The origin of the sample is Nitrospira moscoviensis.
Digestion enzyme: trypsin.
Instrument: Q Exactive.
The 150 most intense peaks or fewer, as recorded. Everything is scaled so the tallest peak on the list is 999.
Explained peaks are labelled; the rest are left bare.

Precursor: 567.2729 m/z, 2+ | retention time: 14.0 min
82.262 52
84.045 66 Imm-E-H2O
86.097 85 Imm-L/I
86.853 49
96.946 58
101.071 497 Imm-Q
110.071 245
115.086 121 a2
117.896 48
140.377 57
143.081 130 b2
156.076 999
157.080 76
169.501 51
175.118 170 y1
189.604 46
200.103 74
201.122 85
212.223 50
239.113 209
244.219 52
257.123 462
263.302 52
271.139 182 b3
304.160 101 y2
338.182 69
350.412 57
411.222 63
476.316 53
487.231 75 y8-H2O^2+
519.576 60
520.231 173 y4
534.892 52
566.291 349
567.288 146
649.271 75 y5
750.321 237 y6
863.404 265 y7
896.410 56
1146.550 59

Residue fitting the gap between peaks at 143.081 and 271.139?
The residue mass of glutamine (Q) is 128.059, which matches the gap of 128.058.

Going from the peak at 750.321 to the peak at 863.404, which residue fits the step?
Observed difference: 113.083. Matching residue: leucine or isoleucine (L/I). Residue mass: 113.084.

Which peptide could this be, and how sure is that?
AAQLTESEER
Estimated probability: 99%

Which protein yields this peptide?
Histidine kinase (NITMOv2_2557, A0A0K2GDE2), residues 438 to 447.

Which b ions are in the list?
b2 and b3.

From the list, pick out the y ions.
y1, y2, y4, y5, y6 and y7.